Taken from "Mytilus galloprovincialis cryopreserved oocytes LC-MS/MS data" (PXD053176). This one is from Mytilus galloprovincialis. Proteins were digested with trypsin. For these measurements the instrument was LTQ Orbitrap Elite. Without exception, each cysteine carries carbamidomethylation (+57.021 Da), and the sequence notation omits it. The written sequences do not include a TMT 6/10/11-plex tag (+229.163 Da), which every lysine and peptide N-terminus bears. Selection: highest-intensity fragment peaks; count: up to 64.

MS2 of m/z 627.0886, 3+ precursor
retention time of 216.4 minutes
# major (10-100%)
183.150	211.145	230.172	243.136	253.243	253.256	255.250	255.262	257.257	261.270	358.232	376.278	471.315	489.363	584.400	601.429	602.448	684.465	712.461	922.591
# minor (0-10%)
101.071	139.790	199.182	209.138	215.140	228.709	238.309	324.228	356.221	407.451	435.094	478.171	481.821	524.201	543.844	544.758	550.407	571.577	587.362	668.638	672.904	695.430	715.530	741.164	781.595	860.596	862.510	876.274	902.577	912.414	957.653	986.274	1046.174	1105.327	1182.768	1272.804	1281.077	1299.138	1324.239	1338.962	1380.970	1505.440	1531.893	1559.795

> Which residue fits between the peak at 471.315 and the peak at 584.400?
The step is 113.085; leucine or isoleucine (L/I) has residue mass 113.084 and matches it.

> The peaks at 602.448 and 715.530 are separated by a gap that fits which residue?
The separation is 113.082, consistent with leucine or isoleucine (L/I) at residue mass 113.084.

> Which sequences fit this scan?
QLLQPILEILIK (prob. 0.99)

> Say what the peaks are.
712.46 [b4] | 471.32 [b2] | 584.40 [b3] | 376.28 [y1] | 489.36 [y2] | 602.45 [y3] | 183.15 [internal PI-CO] | 358.23 [b1] | 230.17 [tag ion] | 922.59 [b6] | 243.14 [internal LE] | 684.47 [a4] | 211.15 [internal PI] | 957.65 [y6] | 695.43 [b4-NH3] | 101.07 [immonium Q] | 715.53 [y4] | 324.23 [internal PIL] | 356.22 [internal ILE] | 215.14 [internal LE-CO]